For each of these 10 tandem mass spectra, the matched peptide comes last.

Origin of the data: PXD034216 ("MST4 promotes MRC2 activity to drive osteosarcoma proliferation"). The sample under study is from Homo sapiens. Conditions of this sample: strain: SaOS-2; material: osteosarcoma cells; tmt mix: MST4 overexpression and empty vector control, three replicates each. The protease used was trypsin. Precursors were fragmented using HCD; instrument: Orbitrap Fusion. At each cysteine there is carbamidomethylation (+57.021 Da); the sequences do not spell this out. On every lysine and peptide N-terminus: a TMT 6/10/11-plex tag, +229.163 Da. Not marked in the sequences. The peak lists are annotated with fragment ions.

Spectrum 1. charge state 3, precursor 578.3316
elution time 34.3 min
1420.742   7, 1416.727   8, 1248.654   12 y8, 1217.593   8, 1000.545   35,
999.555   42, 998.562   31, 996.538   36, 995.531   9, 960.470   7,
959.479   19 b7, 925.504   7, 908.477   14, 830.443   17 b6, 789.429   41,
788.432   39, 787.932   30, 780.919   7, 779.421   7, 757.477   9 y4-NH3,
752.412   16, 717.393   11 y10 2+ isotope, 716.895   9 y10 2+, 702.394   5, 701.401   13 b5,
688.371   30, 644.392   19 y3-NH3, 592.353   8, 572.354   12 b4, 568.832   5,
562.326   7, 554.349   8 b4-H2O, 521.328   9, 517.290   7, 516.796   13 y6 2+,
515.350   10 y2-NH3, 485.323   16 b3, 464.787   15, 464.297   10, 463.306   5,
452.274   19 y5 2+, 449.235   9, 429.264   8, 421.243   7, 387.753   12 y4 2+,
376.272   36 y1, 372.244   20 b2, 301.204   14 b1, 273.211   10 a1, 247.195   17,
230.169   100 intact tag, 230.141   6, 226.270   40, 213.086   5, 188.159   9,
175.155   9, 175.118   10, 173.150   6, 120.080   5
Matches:
#1 AALSEEELERK (prob. 99%)
Monoisotopic mass: 1731.9773 Da | Bond coverage: 8 of 10 | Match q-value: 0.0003

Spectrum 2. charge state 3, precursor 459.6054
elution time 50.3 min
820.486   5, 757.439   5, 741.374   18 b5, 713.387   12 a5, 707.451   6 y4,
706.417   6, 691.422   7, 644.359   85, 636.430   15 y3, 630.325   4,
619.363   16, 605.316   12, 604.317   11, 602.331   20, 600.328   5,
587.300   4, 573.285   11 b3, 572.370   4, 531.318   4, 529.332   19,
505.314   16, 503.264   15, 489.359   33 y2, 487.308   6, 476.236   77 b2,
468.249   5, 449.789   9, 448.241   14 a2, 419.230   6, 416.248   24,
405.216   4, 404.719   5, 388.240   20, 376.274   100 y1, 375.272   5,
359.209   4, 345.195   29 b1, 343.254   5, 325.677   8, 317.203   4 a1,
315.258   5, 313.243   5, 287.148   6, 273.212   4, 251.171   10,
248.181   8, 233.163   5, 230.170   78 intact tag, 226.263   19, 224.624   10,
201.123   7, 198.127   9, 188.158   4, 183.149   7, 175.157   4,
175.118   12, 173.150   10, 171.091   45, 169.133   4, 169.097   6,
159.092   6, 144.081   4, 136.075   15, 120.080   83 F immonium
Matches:
#1 DMPPAFIK (prob. 98%)
Monoisotopic mass: 1375.7939 Da | Bond coverage: 7 of 7 | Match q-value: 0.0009

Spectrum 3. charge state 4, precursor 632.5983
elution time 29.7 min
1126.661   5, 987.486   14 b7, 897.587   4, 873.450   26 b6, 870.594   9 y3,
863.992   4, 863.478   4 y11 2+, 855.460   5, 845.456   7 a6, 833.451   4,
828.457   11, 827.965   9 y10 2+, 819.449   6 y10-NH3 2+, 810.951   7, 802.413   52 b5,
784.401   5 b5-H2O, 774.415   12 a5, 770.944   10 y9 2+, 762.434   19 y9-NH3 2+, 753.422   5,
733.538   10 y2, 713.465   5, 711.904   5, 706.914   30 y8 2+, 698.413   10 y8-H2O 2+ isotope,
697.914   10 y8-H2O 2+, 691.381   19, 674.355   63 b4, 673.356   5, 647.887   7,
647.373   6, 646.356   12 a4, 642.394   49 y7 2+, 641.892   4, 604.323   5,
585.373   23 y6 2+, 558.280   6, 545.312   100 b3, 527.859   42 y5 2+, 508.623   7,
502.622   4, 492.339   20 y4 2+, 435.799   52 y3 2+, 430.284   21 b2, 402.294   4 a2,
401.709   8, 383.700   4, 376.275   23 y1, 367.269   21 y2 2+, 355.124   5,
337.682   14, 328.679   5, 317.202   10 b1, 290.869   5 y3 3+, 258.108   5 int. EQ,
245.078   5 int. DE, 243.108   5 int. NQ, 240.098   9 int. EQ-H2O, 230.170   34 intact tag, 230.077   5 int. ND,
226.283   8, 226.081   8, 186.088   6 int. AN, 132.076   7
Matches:
#1 SLDEQANQENDALHKK (prob. 99%)
Monoisotopic mass: 2526.3647 Da | Bond coverage: 15 of 15 | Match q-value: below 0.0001

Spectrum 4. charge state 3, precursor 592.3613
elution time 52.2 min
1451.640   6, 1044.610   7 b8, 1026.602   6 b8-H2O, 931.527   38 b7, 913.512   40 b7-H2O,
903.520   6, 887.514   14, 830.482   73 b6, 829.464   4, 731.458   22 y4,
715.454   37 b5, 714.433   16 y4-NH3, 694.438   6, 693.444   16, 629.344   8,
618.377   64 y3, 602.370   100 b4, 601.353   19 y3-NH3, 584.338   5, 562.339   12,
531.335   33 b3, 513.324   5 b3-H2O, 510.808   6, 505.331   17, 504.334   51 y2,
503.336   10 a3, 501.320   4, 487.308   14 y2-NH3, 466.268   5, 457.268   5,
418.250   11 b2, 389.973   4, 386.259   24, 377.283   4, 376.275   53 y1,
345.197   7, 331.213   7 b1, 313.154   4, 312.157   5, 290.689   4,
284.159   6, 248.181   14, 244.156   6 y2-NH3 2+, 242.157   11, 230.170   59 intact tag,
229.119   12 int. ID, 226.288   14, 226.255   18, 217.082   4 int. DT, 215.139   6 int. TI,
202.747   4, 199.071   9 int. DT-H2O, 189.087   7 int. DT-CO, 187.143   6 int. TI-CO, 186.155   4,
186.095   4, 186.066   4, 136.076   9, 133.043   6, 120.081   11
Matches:
#1 TSIAIDTIINQK (prob. 99%)
Monoisotopic mass: 1774.0606 Da | Bond coverage: 11 of 11 | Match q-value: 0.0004

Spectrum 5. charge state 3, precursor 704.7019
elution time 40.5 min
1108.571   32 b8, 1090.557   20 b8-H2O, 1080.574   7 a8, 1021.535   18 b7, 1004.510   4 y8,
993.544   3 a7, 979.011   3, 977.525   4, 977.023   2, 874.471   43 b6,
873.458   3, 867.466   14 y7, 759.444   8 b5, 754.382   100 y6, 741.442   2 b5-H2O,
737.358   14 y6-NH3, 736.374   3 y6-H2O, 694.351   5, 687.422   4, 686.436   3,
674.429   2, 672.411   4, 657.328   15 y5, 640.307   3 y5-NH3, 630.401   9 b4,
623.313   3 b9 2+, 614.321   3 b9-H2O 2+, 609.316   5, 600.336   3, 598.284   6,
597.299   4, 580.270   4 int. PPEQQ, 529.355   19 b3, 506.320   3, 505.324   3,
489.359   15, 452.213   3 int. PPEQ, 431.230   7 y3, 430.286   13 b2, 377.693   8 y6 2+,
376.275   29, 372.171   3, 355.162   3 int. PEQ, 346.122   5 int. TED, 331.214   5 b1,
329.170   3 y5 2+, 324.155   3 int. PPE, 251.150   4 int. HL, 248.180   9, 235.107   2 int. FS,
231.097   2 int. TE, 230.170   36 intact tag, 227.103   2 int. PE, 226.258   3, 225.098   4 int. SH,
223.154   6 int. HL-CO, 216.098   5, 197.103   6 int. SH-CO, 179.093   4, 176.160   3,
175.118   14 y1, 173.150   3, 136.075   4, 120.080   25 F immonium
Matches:
#1 TVVTEDFSHLPPEQQR (prob. 99%)
Monoisotopic mass: 2111.0850 Da | Bond coverage: 13 of 15 | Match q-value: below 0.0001

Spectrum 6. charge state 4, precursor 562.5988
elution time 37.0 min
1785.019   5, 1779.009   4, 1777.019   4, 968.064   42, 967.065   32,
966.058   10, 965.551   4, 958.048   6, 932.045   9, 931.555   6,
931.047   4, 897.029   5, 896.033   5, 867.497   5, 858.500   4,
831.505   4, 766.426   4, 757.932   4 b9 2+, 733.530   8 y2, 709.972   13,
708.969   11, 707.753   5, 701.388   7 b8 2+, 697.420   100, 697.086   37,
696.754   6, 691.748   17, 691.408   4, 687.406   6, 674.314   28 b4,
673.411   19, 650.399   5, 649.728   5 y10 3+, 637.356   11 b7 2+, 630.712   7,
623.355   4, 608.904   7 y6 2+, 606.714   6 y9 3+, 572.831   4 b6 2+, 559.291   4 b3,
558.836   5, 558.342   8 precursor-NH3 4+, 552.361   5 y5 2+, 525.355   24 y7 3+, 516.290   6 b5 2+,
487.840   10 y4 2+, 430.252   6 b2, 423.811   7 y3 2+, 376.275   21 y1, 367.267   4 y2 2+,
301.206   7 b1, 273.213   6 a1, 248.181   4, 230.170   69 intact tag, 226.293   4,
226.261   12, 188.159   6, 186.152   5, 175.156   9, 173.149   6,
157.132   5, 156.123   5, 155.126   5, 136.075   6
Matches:
#1 AEEDKLEQIKK (prob. 99%)
Monoisotopic mass: 2246.3657 Da | Bond coverage: 10 of 10 | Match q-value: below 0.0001

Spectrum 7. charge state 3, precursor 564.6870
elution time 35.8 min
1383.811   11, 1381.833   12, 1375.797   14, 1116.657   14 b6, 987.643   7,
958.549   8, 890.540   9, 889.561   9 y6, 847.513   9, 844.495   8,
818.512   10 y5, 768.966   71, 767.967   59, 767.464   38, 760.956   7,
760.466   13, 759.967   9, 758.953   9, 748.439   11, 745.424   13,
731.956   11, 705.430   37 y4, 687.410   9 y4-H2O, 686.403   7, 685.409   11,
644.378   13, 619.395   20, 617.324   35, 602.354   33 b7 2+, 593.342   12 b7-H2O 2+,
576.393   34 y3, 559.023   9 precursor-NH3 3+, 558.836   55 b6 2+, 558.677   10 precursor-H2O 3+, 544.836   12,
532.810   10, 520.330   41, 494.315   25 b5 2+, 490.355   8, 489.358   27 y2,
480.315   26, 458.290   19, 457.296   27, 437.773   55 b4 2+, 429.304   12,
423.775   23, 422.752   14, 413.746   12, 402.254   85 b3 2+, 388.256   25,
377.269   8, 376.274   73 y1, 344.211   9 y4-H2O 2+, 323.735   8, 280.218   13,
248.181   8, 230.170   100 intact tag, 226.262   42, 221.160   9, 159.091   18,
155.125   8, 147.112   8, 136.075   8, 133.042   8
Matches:
#1 KSEALESIK (prob. 99%)
Monoisotopic mass: 1691.0438 Da | Bond coverage: 6 of 8 | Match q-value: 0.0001

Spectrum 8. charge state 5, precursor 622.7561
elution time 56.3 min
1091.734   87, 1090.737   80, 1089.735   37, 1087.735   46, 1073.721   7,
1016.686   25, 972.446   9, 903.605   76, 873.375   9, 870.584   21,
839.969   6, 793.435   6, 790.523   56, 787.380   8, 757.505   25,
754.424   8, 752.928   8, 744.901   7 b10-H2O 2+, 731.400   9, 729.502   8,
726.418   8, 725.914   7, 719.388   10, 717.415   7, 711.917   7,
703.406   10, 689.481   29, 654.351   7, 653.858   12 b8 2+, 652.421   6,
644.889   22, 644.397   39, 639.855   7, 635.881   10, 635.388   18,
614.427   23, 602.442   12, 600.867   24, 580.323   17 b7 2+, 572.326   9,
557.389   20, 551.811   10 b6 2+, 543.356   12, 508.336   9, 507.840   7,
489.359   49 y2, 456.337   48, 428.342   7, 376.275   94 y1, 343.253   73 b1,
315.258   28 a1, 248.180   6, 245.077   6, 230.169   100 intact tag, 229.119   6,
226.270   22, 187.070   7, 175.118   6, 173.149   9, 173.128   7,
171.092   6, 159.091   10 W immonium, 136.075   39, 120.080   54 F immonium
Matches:
#1 IDGDKDGFVTVDELKDWIK (prob. 90%)
Monoisotopic mass: 3108.7518 Da | Bond coverage: 6 of 18 | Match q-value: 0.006

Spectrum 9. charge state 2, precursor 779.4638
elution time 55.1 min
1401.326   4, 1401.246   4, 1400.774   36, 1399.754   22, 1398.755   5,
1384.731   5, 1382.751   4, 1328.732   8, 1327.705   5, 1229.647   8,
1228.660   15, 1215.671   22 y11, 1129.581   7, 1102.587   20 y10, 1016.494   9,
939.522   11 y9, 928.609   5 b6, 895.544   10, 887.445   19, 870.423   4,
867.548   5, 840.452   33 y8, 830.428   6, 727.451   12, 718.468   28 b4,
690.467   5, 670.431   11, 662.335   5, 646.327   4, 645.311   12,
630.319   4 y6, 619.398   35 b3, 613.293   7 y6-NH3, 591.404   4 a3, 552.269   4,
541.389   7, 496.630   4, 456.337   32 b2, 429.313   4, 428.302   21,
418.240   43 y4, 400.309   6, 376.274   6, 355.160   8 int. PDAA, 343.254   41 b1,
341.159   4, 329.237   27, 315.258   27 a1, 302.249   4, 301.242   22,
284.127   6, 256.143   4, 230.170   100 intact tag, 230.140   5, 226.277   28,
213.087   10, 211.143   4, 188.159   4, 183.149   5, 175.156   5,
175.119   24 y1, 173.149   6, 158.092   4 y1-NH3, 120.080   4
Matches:
#1 IIYVPLPDAATR (prob. 99%)
Monoisotopic mass: 1556.9129 Da | Bond coverage: 7 of 11 | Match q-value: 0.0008

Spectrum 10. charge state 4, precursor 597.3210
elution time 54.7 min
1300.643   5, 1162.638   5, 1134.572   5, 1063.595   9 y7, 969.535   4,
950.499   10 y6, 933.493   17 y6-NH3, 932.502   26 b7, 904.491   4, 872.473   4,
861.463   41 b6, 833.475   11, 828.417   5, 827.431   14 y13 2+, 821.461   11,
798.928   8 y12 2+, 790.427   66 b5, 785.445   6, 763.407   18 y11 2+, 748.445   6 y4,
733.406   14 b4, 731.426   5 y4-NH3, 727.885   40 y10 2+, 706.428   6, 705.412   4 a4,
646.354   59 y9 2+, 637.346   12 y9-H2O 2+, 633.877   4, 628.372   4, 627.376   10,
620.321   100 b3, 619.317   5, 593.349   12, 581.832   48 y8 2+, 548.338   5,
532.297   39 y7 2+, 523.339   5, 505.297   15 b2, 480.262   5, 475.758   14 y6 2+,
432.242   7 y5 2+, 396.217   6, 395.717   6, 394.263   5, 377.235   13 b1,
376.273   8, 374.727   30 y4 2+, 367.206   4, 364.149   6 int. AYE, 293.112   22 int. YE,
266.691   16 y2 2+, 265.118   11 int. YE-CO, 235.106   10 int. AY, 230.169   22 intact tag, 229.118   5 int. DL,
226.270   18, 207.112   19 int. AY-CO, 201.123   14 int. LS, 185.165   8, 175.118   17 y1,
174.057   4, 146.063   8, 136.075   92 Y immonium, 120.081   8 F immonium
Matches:
#1 FQDLGAAYEVLSDSEKR (prob. 99%)
Monoisotopic mass: 2385.2582 Da | Bond coverage: 15 of 16 | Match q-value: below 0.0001